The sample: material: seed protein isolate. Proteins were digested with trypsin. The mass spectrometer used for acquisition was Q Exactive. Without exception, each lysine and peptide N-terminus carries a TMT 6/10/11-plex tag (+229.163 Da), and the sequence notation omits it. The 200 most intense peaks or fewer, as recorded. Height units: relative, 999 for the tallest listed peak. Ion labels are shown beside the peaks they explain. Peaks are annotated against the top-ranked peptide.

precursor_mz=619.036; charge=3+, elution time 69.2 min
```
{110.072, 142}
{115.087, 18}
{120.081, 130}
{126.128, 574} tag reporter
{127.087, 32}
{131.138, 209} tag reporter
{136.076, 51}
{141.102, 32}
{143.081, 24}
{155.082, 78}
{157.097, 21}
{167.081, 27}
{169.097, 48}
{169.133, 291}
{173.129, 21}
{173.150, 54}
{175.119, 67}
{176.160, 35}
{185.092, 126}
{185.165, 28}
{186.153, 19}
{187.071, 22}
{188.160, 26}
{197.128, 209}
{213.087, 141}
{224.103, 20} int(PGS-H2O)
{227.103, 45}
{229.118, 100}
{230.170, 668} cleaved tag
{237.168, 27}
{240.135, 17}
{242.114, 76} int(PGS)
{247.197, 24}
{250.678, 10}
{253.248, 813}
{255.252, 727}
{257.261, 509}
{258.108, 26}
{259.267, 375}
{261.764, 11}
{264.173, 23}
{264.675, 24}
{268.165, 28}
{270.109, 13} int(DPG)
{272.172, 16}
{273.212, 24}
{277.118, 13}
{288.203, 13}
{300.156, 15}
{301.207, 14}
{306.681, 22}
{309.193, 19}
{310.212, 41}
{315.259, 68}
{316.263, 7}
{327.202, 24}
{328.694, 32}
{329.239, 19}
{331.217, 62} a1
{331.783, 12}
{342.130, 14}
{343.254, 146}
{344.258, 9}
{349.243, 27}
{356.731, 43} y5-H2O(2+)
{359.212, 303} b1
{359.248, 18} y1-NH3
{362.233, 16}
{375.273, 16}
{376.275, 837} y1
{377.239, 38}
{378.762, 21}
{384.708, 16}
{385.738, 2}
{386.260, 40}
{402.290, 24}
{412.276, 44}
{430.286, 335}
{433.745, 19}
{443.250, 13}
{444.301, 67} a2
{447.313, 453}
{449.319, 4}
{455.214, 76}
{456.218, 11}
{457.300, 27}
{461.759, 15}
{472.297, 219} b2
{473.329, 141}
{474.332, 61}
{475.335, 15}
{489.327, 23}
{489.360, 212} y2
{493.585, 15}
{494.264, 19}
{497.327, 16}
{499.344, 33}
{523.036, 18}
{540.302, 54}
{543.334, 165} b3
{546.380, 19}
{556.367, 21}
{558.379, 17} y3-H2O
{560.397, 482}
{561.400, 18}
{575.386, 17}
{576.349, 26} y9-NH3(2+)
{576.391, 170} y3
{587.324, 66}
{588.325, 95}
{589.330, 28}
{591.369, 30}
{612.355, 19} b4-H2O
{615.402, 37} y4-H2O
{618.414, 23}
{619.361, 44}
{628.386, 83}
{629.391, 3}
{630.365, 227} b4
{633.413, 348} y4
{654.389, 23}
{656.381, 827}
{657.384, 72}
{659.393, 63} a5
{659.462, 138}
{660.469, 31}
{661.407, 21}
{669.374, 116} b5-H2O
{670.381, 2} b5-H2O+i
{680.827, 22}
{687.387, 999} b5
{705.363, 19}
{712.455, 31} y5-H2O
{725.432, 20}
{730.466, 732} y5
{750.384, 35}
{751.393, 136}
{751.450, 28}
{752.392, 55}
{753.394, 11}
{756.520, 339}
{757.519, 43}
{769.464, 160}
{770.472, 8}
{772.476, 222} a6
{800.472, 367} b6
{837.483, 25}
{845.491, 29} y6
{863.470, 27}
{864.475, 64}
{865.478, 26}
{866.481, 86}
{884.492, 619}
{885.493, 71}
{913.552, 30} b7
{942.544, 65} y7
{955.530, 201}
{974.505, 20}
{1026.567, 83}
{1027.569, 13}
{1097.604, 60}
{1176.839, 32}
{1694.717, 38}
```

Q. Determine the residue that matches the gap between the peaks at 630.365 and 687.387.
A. The spacing of 57.022 matches glycine (G), whose residue mass is 57.021.

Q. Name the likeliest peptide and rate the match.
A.
1. EIASGIIPDPGSLK: 0.99
Likely also present: LSPELDAAAPVLAK, 3+, precursor 618.38. Ions: b2 (430.29) | y2 (447.31) | y3 (560.40) | b4 (656.38) | y4 (659.46) | y5 (756.52) | b5 (769.46) | b6 (884.49) | b7 (955.53) | b8 (1026.57) | b9 (1097.60)